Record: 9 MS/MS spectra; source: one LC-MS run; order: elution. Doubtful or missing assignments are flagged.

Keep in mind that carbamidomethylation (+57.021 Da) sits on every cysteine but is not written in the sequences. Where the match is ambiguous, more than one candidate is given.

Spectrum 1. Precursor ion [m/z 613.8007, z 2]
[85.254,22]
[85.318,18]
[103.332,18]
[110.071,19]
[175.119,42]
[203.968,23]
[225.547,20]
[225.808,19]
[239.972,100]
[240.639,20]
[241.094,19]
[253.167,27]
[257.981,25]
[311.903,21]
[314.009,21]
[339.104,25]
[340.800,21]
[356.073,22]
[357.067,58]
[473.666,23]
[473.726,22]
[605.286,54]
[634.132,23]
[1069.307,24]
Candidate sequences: no reliable match
Neutral mass: 1225.587 Da

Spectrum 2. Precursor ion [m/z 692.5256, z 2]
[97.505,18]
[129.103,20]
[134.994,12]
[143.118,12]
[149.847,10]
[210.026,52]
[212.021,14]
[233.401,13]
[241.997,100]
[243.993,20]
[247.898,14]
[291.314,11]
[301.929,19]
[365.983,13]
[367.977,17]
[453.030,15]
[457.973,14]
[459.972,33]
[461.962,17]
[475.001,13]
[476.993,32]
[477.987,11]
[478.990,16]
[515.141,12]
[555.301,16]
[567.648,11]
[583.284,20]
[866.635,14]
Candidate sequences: not identified
Neutral mass: 1383.037 Da

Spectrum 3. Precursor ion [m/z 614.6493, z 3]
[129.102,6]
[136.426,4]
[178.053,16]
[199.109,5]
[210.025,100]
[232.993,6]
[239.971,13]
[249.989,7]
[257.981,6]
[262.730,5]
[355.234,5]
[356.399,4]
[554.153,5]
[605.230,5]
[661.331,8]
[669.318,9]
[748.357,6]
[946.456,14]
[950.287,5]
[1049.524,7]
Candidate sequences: unknown
Neutral mass: 1840.926 Da

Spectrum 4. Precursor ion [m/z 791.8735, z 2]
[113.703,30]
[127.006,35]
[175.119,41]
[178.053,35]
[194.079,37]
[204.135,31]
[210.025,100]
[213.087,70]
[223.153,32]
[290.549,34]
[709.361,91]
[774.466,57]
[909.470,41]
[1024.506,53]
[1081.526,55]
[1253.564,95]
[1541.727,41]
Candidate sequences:
* ETVGDGDSLGGYAVSR (confidence 0.90)
Mods: none; Matched intensity: 51%; Bond coverage: 6 of 15; Neutral mass: 1581.732 Da; Residues the ladder does not order: E1-V3, G4-D5, S8-L9, G10-S15
Interpreted peaks: y_1 +R 175.12; y_7 709.36; y_9 +SL 909.47; y_10 +D 1024.51; y_11 +G 1081.53; y_13 +GD 1253.56; b_2-H2O 213.09

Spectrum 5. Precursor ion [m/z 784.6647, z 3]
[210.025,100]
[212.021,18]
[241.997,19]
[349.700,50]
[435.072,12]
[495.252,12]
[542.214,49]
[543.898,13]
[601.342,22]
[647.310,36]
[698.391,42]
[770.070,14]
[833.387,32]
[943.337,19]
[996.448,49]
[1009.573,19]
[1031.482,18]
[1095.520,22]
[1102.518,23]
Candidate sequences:
* GHQMDEGGMEGQVYWTRDGAQ (confidence 0.90)
Mods: none; Matched intensity: 28%; Bond coverage: 5 of 20; Neutral mass: 2350.972 Da; Residues the ladder does not order: G1-M9, E10-Q12, T16-Q21
Interpreted peaks: y_6 647.31; y_7 +W 833.39; y_8 +Y 996.45; y_9 +V 1095.52; b_9 943.34

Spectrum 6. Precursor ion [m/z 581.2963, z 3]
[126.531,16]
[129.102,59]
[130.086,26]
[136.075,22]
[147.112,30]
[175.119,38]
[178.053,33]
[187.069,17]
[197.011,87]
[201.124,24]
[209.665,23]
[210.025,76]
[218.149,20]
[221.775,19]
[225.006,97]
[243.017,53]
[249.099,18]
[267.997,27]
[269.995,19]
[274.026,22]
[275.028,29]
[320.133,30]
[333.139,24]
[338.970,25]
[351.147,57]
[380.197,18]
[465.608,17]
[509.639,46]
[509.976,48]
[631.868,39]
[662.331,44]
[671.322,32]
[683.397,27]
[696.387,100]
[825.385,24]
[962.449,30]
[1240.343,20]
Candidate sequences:
* LSSLHELHYGDALMR (confidence 0.90)
Mods: none; Matched intensity: 16%; Bond coverage: 6 of 14; Neutral mass: 1740.867 Da; Residues the ladder does not order: L1-S2, S3-L4, H5-L7, G10-M14
Interpreted peaks: y_1 +R 175.12; y_6 662.33; y_7 +Y 825.39; y_8 +H 962.45; y_11 2+ +HEL 671.32; b_2 +LS 201.12; immonium Y 136.08

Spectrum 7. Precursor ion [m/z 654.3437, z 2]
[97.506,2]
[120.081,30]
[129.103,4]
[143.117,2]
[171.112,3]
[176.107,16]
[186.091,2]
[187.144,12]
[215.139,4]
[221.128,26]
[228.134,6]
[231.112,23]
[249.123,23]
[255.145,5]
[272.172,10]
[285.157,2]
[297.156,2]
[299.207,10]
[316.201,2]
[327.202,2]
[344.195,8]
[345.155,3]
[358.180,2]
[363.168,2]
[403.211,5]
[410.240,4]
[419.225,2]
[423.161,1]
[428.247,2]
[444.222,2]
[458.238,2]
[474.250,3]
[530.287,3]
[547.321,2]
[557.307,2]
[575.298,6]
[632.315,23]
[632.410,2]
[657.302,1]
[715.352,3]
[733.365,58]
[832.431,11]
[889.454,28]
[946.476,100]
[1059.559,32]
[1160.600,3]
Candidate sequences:
* FTLTPTPFMPR (confidence 0.35)
* FTTLPTPFMPR (confidence 0.05)
Two adjacent residues could be the other way round.
Neutral mass: 1306.673 Da
Interpreted peaks (first sequence): y_2 +PR 272.17; y_3 +M 403.21; y_8 946.48; y_9 +L 1059.56; y_9 2+ 530.29; y_10 +T 1160.60; b_2 +FT 249.12; y_2-NH3 255.15; b_2-H2O 231.11; b_3-H2O 344.20; a_2 221.13; int(TL-CO) 187.14; int(TL) 215.14; immonium F 120.08

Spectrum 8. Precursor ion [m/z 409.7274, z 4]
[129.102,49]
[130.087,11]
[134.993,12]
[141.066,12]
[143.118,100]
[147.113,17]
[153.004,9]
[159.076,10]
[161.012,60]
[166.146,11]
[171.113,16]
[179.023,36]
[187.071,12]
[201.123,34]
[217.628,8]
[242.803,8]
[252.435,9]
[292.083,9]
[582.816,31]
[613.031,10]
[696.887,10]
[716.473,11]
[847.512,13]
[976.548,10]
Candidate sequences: none found
Neutral mass: 1634.880 Da

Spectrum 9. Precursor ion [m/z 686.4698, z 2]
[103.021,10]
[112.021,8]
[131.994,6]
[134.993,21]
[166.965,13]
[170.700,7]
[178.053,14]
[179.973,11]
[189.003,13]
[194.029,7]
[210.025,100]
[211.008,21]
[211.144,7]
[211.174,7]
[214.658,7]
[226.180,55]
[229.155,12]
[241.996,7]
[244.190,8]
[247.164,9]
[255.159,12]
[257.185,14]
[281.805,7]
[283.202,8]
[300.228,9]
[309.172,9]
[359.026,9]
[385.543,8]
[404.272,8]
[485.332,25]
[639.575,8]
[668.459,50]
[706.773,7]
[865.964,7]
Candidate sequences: no confident match
Neutral mass: 1370.925 Da

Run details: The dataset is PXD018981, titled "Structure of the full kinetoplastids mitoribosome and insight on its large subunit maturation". Species in the dataset: Leishmania tarentolae and Trypanosoma cruzi cruzi. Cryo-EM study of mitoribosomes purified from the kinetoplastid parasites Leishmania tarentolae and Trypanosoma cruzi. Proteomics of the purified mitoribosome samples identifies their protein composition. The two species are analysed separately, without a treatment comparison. Proteolytic enzyme: trypsin. The instrument was Q Exactive.